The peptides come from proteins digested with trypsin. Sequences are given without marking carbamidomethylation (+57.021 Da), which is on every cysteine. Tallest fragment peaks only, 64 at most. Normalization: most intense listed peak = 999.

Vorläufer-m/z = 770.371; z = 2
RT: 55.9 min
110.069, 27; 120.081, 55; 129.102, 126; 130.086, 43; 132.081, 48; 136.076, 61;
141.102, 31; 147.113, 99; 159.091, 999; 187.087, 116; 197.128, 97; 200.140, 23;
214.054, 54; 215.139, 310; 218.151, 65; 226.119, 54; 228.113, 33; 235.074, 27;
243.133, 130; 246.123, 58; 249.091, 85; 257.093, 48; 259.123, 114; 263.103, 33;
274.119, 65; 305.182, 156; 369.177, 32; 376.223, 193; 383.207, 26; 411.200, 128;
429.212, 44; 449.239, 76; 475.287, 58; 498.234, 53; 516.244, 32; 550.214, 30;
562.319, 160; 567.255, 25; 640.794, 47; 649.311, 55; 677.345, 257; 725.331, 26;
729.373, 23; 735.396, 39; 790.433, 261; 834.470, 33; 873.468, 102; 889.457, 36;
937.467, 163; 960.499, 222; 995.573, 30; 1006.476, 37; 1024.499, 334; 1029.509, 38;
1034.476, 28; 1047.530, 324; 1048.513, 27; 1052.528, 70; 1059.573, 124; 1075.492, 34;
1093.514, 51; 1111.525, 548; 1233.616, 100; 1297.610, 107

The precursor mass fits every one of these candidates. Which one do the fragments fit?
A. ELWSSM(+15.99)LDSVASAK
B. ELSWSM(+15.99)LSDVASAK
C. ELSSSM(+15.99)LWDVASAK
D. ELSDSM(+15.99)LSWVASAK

It's A: ELWSSM(+15.99)LDSVASAK. In terms of matched b and y ions, the counts are 16 for A, 13 for B, 8 for C and 8 for D.

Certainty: 99%
Labelled peaks: 159.091 = imm. W; 1111.525 = y11; 1024.499 = y10; 1047.530 = y11-CH4SO; 215.139 = a2; 790.433 = y8; 677.345 = y7; 960.499 = y10-CH4SO; 376.223 = y4; 937.467 = y9; 562.319 = y6; 305.182 = y3; 243.133 = b2; 411.200 = b3-H2O; 129.102 = y1-H2O; 1297.610 = y12; 873.468 = y9-CH4SO; 1233.616 = y12-CH4SO; 147.113 = y1; 274.119 = int(WS); 218.151 = y2; 246.123 = int(WS-CO); 475.287 = y5; 649.311 = y12++; 498.234 = b4-H2O; 1093.514 = y11-H2O; 640.794 = y12-NH3++; 429.212 = b3; 130.086 = y1-NH3; 516.244 = b4; 235.074 = int(SM(+15.99)); 200.140 = y2-H2O